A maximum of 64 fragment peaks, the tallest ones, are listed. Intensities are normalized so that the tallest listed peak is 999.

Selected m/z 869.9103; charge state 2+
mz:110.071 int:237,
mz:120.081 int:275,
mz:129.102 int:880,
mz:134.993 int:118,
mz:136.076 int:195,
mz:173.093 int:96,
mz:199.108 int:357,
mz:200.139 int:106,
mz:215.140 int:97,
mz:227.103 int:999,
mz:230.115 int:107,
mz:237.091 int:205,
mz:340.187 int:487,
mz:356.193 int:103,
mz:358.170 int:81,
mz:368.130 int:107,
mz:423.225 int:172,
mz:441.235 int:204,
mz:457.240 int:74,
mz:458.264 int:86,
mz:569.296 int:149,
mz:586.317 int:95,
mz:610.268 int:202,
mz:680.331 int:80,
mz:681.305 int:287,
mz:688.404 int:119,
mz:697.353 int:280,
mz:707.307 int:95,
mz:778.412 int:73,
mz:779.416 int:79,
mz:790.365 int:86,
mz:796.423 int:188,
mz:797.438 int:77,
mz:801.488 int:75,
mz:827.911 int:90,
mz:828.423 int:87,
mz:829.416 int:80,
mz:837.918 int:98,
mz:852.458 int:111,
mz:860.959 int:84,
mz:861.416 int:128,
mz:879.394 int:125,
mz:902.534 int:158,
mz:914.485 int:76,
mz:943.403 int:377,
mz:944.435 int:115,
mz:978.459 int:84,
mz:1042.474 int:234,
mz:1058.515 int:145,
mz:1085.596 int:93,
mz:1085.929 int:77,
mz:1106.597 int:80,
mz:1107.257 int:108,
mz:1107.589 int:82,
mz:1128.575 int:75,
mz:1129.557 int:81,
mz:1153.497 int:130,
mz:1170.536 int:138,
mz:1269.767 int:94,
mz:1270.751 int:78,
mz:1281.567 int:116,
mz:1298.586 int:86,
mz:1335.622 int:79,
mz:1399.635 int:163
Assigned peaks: 120.081 imm F, 173.093 y2-CH4SO, 199.108 a2, 200.139 int. AK, 215.140 int. LT, 227.103 b2, 230.115 int. TQ, 237.091 y2, 340.187 b3, 356.193 int. QQV, 358.170 int. TQQ, 368.130 y3, 423.225 b4-H2O, 441.235 b4, 457.240 int. TQQV, 569.296 b5, 610.268 y5, 680.331 b6-NH3, 681.305 y6, 697.353 b6, 778.412 b7-H2O, 796.423 b7, 837.918 parent-CH4SO²⁺, 943.403 y8, 1042.474 y9, 1058.515 b9, 1129.557 b10, 1153.497 y10-NH3, 1170.536 y10, 1281.567 y11-NH3, 1298.586 y11, 1399.635 y12
Assignment: PELTQQVFDAKNMM[+15.9949]A
Estimated probability: 0.95
Modifications: oxidation on M14
Precursor error: -0.3 ppm
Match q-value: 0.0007
Organism: Homo sapiens
Stretches of unproven order: P1-E2, F8-D9, K11-N12, M14-A15

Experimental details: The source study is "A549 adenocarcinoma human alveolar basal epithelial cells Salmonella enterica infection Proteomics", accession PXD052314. Species listed for the study: Escherichia coli and Homo sapiens. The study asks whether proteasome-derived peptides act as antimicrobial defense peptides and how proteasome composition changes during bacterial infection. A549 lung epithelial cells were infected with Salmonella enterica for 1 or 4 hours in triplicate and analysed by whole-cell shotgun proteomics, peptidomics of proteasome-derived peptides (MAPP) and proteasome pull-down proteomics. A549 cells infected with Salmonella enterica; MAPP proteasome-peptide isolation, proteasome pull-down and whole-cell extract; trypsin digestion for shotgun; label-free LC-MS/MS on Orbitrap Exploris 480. Experimental condition: strain: A549; material: cells. Sample preparation did not include digestion with a protease. Spectra from Orbitrap Exploris 480, fragmentation method HCD.